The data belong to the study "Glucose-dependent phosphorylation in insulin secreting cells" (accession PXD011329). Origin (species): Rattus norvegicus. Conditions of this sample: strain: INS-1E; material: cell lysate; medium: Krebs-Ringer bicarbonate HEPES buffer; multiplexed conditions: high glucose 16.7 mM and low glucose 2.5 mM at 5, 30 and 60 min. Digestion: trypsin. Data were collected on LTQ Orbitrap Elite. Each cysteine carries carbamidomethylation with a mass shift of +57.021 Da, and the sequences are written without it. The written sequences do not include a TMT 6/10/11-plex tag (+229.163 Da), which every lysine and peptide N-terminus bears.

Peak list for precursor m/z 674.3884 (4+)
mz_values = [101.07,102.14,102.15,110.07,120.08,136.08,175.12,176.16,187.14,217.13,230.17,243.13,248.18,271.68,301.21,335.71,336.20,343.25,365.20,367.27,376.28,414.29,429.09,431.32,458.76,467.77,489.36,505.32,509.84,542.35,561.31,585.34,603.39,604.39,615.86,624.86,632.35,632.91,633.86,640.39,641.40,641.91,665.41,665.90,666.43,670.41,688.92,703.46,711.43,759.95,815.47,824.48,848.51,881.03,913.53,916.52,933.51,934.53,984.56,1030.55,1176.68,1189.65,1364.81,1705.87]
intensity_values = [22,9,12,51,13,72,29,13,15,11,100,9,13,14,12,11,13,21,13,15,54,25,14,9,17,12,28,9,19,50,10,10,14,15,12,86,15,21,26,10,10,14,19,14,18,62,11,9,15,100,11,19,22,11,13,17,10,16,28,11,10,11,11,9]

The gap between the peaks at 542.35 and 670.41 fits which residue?
With a residue mass of 128.06, glutamine (Q) matches the gap of 128.06.

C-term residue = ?
Lysine, written K.

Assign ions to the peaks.
376.28  y1 +K
489.36  y2 +L
604.39  y3 +D
848.51  y5 +PF
603.39  y6++ +K
711.43  y8++ +SE
759.95  y9++ +P
824.48  y10++ +E
881.03  y11++ +L
301.21  b1 +A
414.29  b2 +L
542.35  b3 +Q
670.41  b4 +Q
934.53  b6 +YT
815.47  b5-H2O
916.52  b6-H2O
101.07  Q immonium
120.08  F immonium
136.08  Y immonium
230.17  cleaved tag

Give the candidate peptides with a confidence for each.
ALQQYTLEPSEKPFDLK - 0.99

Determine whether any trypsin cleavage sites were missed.
Count: 0.

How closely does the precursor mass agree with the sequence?
The expected m/z is 674.3885, making the error -0.1 ppm.